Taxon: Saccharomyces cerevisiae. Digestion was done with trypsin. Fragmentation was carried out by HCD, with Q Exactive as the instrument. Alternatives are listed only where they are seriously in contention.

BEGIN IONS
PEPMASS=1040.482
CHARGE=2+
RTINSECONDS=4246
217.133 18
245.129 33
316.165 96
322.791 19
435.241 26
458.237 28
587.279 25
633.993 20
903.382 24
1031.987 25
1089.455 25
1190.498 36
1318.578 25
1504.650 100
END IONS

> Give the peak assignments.
y4 458.24 | y5 587.28 | y8 903.38 | y9 1089.46 | y10 1190.50 | y11 1318.58 | y12 1504.65 | b2 245.13 | b3 316.17 | a2 217.13

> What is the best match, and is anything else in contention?
FPAFIWQTWSNDEGPER
Probability correct: 0.99

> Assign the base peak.
m/z 1504.650 represents y12, namely the last 12 residues (WQTWSNDEGPER), charge 1+.

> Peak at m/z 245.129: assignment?
m/z 245.129, ion b2, the first 2 residues (FP), charge 1+.